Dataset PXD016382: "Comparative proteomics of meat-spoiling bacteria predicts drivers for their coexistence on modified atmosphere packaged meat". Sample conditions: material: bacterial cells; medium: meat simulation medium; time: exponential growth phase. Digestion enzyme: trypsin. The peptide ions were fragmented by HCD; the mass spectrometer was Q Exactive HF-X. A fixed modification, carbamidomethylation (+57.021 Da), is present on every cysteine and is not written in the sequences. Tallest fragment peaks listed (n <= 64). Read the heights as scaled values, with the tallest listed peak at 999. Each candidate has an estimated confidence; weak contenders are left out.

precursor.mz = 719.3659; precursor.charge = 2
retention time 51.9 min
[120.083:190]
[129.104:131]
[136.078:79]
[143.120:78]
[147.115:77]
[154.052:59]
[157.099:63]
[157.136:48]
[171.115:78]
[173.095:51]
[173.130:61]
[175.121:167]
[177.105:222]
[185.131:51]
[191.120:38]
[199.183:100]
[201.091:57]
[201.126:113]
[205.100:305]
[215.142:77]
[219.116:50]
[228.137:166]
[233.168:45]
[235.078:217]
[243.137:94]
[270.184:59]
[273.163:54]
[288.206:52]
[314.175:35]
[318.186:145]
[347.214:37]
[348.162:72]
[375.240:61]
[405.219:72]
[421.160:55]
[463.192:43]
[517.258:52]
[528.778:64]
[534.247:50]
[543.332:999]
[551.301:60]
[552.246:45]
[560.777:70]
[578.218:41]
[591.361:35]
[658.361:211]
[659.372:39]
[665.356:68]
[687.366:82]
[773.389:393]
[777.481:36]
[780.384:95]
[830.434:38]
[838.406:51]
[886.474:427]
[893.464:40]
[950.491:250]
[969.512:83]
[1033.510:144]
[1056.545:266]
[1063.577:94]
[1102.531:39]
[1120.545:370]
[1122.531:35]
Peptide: GFISM(ox)LDDPASIR
Assignment confidence: 0.99
Other candidates: none
Mods: oxidation on M5; Intensity explained: 66%; From protein: Tryptophan--tRNA ligase (trpS, A0AAW9K864); Location: 207-219; Protein's organism: Carnobacterium maltaromaticum; Neutral mass: 1436.717 Da
What each peak is: y1 175.121 | y2 288.206 | y3 375.240 | y5 543.332 | y6 658.361 | y7 773.389 | y8 886.474 | y9 1033.510 | y9++ 517.258 | y10 1120.545 | y10++ 560.777 | b2 205.100 | b3 318.186 | b4 405.219 | y9-CH4SO 969.512 | y10-CH4SO 1056.545 | y10-H2O 1102.531 | y10-CH4SO++ 528.778 | b5-H2O 534.247 | a2 177.105 | prec-CH4SO++ 687.366 | internal-IS-CO 173.130 | internal-IS 201.126 | internal-SM(ox) 235.078 | internal-ISM(ox) 348.162 | internal-SM(ox)LD 463.192 | Imm-F 120.083
Probably co-isolated: GVAFLGIDAGSTTTK/2 at m/z 719.39, with y1 147.115 | b2 157.099 | b3 228.137 | y7 665.356 | y8 780.384 | y9 893.464 | y10 950.491 | y11 1063.577